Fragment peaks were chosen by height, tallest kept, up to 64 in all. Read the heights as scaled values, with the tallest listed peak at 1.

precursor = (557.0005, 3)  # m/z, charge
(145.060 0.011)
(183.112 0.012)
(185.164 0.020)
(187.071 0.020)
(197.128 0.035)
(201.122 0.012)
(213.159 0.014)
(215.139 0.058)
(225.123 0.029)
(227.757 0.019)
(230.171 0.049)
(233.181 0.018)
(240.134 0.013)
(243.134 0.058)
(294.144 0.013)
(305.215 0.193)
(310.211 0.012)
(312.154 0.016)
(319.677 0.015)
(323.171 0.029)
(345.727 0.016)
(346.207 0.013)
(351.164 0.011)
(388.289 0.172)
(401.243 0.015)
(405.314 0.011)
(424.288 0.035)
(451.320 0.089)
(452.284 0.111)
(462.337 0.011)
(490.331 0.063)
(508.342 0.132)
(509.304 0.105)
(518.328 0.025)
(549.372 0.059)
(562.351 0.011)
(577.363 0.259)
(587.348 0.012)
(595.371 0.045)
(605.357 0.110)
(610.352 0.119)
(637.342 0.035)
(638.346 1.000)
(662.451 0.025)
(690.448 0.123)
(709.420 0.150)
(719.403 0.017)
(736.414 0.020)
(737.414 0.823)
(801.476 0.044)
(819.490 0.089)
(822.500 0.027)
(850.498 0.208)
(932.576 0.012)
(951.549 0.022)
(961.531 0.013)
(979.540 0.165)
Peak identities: 451.320 = y1 +K(+304.21), 508.342 = y2 +G, 577.363 = y3 +S(-18.01), 690.448 = y4 +I, 345.727 = y4 2+, 819.490 = y5 +E, 932.576 = y6 +L, 452.284 = b1 +(+304.21)-F, 509.304 = b2 +G, 638.346 = b3 +E, 737.414 = b4 +V, 850.498 = b5 +L, 979.540 = b6 +E, 490.331 = y2-H2O, 801.476 = y5-H2O, 401.243 = y5-H2O 2+, 719.403 = b4-H2O, 961.531 = b6-H2O, 424.288 = a1, 610.352 = a3, 709.420 = a4, 822.500 = a5, 951.549 = a6, 183.112 = int(IS(-18.01)), 185.164 = int(VL-CO), 187.071 = int(GE), 213.159 = int(VL), 215.139 = int(LE-CO), 225.123 = int(LE-H2O), 240.134 = int(IS(-18.01)G), 243.134 = int(LE), 294.144 = int(EIS(-18.01)-H2O), 312.154 = int(EIS(-18.01)), 305.215 = whole tag
Likeliest peptide: (+304.21)-FGEVLEIS(-18.01)GK(+304.21)
How sure: probable, 85%
Elemental formula: C65[13C]14H127N13[15N]4O21 | Theoretical neutral mass: 1667.9744 Da | Precursor error: +3.2 ppm | Matched intensity: 84% | Protein: Phosducin-like protein 3 (PDCL3, Q9H2J4) | Position in protein: 91-100 | Measured neutral mass: 1667.980 Da

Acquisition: Sample source (organism): Homo sapiens. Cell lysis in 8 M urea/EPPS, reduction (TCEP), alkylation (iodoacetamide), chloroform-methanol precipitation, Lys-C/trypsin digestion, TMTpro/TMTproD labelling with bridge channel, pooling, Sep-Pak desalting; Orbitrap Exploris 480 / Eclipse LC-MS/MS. enzyme=trypsin. The fragmentation method was HCD.